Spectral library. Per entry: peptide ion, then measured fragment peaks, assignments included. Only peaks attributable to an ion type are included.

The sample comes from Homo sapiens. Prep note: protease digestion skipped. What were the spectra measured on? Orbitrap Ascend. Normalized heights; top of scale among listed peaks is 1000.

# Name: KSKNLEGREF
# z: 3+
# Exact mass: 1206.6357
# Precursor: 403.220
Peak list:
(508.251 1000) y4
(637.295 465) y5
(1079.547 458) y9
(864.421 398) y7
(120.081 343) F immonium
(619.283 162) y5-H2O
(216.134 143) b2
(750.378 143) y6
(166.086 115) y1
(198.125 115) b2-H2O
(277.119 93) y2-H2O
(199.108 90) b2-NH3
(531.762 84) y9-NH3++
Confidence: almost certain

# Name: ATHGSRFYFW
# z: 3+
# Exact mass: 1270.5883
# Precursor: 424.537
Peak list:
(120.081 1000) F immonium
(920.437 789) b8
(892.444 767) a8
(159.092 717) W immonium
(136.076 427) Y immonium
(757.375 363) b7
(110.071 335) H immonium
(205.097 233) y1
(305.657 98) b6++
(145.097 90) a2
(534.256 86) b9++
(173.092 67) b2
Confidence: almost certain